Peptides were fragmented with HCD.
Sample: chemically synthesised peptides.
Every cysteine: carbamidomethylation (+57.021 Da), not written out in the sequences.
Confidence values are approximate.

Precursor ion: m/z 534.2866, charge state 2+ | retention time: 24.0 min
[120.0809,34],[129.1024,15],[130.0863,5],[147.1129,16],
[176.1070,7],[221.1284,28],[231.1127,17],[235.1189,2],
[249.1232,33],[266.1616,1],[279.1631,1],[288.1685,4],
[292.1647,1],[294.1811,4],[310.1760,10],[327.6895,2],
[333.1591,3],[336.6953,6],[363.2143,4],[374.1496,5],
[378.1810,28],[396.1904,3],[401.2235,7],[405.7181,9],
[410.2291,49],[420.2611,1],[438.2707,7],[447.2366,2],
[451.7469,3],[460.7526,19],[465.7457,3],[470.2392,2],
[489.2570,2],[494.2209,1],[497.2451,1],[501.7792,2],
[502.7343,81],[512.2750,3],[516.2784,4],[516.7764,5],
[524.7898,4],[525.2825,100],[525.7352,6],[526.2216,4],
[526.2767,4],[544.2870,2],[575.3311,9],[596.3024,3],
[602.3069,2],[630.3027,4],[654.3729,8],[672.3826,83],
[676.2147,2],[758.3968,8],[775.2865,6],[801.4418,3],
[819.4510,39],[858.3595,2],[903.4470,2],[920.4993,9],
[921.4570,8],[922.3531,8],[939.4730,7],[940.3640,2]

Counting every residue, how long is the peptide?
It contains 8 residues.

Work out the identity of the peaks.
m/z 147.1129: y1+
m/z 310.1760: y2+
m/z 438.2707: y3+
m/z 575.3311: y4+
m/z 288.1685: y4++
m/z 672.3826: y5+
m/z 336.6953: y5++
m/z 819.4510: y6+
m/z 410.2291: y6++
m/z 920.4993: y7+
m/z 460.7526: y7++
m/z 249.1232: b2+
m/z 396.1904: b3+
m/z 630.3027: b5+
m/z 758.3968: b6+
m/z 921.4570: b7+
m/z 129.1024: y1-H2O+
m/z 130.0863: y1-NH3+
m/z 292.1647: y2-H2O+
m/z 420.2611: y3-H2O+
m/z 451.7469: y7-H2O++
m/z 231.1127: b2-H2O+
m/z 378.1810: b3-H2O+
m/z 903.4470: b7-H2O+
m/z 221.1284: a2+
m/z 602.3069: a5+
m/z 525.2825: precursor-H2O++
m/z 235.1189: internal PH
m/z 266.1616: internal HK
m/z 363.2143: internal PHK
m/z 526.2767: internal PHKY
m/z 120.0809: Imm-F

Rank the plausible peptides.
FTFPHKYK (0.99)

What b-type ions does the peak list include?
b2, b3, b5, b6 and b7.

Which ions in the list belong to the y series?
y1, y2, y3, y4, y5, y6 and y7.

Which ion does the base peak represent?
That peak, m/z 525.2825, is precursor-H2O++: the whole peptide after loss of water.

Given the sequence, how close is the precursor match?
Calculated m/z 534.2873 implies an error of -1.3 ppm.